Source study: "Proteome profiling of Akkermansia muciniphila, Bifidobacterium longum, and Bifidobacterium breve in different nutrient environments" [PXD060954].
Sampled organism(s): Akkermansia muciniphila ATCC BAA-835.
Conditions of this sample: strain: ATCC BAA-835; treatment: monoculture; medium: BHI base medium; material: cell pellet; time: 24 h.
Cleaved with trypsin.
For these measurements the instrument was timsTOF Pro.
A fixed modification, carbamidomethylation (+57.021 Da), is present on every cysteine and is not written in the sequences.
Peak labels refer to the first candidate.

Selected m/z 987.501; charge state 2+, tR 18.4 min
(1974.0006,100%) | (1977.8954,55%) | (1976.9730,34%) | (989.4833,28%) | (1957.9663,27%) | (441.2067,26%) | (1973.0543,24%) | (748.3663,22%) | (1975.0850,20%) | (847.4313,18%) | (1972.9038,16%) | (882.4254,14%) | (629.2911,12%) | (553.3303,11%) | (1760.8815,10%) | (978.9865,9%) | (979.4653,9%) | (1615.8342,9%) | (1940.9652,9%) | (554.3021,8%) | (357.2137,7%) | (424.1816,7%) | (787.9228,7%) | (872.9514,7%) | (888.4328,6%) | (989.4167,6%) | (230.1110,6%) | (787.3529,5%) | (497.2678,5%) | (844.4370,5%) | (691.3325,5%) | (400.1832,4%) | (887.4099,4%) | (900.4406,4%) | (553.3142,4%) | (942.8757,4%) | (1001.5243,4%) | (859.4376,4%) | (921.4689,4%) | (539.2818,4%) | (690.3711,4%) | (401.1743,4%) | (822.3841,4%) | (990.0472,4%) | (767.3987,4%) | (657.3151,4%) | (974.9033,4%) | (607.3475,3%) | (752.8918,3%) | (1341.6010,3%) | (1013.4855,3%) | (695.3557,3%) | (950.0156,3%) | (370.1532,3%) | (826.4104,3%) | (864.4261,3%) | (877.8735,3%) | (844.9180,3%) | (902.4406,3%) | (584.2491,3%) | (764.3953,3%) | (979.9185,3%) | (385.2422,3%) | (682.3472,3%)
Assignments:
ion	m/z
y2	230.1110
y4	441.2067
y5	554.3021
y7	748.3663
y8	847.4313
y15 2+	787.9228
y17	1760.8815
b4	400.1832
b6	629.2911
b8	787.3529
b9	900.4406
b15 2+	767.3987
b17 2+	872.9514
b18 2+	921.4689
y4-NH3	424.1816
b9-H2O	882.4254
b17-NH3 2+	864.4261
precursor-NH3 2+	978.9865
precursor	1974.0006
Sequence: NVDAQTGTINIVGHIPNPN
Confidence: 0.99
Chemical formula: C84H136N26O29
Calculated monoisotopic mass: 1972.9967 Da
Explained intensity: 42%
Bond coverage: 11 of 18
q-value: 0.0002
Source protein: Efflux transporter, RND family, MFP subunit (Amuc_2041, B2UP80)
Location: 263-281
Protein's organism: Akkermansia muciniphila
Termini: one end was not made by the enzyme
Residues the ladder does not order: N1-V2, D3-A4, Q5-T6, G7-T8, N10-I11, G13-H14, P16-N17